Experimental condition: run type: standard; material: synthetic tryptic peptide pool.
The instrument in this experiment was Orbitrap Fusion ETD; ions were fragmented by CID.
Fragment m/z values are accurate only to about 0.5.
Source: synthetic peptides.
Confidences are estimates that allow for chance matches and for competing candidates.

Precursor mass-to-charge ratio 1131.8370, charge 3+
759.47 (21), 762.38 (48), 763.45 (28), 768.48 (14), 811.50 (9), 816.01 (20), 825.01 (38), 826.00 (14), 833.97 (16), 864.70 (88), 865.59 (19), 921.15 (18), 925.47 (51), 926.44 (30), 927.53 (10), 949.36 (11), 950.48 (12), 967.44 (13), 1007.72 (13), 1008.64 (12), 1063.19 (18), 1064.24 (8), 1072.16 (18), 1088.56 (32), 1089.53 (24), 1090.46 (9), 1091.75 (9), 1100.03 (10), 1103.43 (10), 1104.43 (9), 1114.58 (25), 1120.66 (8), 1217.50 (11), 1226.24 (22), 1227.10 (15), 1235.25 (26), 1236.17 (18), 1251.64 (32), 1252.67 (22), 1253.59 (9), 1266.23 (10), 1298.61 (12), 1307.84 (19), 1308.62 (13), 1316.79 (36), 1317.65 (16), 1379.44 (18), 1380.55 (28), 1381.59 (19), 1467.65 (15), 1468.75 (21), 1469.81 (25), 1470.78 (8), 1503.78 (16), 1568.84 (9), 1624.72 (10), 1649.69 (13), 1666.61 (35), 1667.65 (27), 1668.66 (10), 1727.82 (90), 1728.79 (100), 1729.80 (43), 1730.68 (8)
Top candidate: ASQHC[Carbamidomethyl]GSEMDYLSSLPYSEYYYPIYEIK, 90%
Modifications: carbamidomethylation on C5; Calculated mass: 3392.4893 Da; Intensity explained: 62%; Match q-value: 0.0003; Order not shown by the fragments: A1-D10, Y11-L12, P23-K28
What each peak is:
762.38  y6
925.47  y7
1088.56  y8
1251.64  y9
1380.55  y10
1467.65  y11
816.01  y12^2
1727.82  y13
864.70  y13^2
921.15  y14^2
1103.43  b10
1379.44  b12
1666.61  b15
833.97  b15^2
1072.16  b19^2
1235.25  b21^2
1316.79  b22^2
825.01  b15-H2O^2
1007.72  b18^2 or y16^2
763.45  y6 13C
926.44  y7 13C
1089.53  y8 13C
1252.67  y9 13C
1381.59  y10 13C
1667.65  b15 13C
1728.79  y13 13C